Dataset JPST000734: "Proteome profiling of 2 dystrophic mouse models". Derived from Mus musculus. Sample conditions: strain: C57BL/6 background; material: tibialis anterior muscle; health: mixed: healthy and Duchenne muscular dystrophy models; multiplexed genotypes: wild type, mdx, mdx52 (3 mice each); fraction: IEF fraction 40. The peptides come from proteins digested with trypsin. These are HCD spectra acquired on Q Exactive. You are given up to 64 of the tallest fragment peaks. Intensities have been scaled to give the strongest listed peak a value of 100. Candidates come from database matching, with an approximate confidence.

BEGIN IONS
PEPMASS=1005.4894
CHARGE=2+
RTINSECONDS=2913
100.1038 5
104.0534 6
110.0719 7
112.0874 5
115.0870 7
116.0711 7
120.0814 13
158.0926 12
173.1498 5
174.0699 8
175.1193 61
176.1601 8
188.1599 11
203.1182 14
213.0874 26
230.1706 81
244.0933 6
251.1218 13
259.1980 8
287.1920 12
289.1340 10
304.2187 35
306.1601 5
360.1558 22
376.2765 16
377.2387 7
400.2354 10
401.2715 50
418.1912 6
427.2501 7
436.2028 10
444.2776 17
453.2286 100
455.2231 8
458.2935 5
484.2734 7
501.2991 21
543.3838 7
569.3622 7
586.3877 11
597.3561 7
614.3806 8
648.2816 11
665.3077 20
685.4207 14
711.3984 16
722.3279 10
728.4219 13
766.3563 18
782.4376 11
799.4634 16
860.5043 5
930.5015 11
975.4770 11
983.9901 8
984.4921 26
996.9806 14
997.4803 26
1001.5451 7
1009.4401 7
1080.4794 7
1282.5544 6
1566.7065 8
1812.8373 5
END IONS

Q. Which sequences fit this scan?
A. [+229.1629]-GR[+0.9840]GLNAMANETPDFMR
Confidence: 90%
Not ruled out: n/a

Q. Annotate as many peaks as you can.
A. 175.12 = y1, 306.16 = y2, 453.23 = y3, 665.31 = y5, 766.36 = y6, 1009.44 = y8, 1080.48 = y9, 1282.55 = y11, 1566.71 = y14, 287.19 = b1, 444.28 = b2, 501.30 = b3, 614.38 = b4, 728.42 = b5, 799.46 = b6, 930.50 = b7, 1001.55 = b8, 158.09 = y1-NH3, 289.13 = y2-NH3, 436.20 = y3-NH3, 648.28 = y5-NH3, 427.25 = b2-NH3, 484.27 = b3-NH3, 597.36 = b4-NH3, 711.40 = b5-NH3, 782.44 = b6-NH3, 259.20 = a1, 586.39 = a4, 996.98 = parent-NH3²⁺, 213.09 = internal PD, 244.09 = internal NE, 360.16 = internal PDF, 104.05 = imm(M), 112.09 = imm(R-NH3), 120.08 = imm(F), 230.17 = cleaved tag, 997.48 = parent-NH3²⁺ 13C

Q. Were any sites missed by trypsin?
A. None.

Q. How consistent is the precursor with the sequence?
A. By calculation the m/z is 1005.4904, which means an error of -1.0 ppm.